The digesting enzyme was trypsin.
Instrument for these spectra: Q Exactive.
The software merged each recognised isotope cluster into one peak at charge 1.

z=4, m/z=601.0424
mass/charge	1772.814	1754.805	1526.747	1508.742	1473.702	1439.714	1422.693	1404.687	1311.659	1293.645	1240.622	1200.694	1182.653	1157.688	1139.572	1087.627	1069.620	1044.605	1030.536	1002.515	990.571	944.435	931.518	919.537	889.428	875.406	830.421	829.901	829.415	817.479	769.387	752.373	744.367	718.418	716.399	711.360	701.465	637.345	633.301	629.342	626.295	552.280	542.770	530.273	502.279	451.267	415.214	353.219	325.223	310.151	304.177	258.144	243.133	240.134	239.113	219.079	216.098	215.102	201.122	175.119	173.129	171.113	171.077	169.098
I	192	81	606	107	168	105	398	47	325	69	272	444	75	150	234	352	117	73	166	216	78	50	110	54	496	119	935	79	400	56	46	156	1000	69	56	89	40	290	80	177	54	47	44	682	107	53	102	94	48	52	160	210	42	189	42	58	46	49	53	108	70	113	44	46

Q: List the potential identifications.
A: RFPEVDMSQATHIHDWYLR
Est. probability: 99%
Next best: none found

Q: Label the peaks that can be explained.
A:
| m/z | ion |
|---|---|
| 175.119 | y1+ |
| 451.267 | y3+ |
| 637.345 | y4+ |
| 752.373 | y5+ |
| 889.428 | y6+ |
| 1002.515 | y7+ |
| 1139.572 | y8+ |
| 1240.622 | y9+ |
| 1311.659 | y10+ |
| 1439.714 | y11+ |
| 1526.747 | y12+ |
| 1772.814 | y14+ |
| 304.177 | b2+ |
| 201.122 | b3++ |
| 530.273 | b4+ |
| 629.342 | b5+ |
| 744.367 | b6+ |
| 875.406 | b7+ |
| 1293.645 | y10-H2O+ |
| 1422.693 | y11-NH3+ |
| 711.360 | y11-H2O++ |
| 1508.742 | y12-H2O+ |
| 1754.805 | y14-H2O+ |
| 944.435 | b8-H2O+ |
| 502.279 | a4+ |
| 215.102 | internal VD |
| 216.098 | internal SQ |
| 219.079 | internal MS |
| 239.113 | internal TH |
| 310.151 | internal ATH |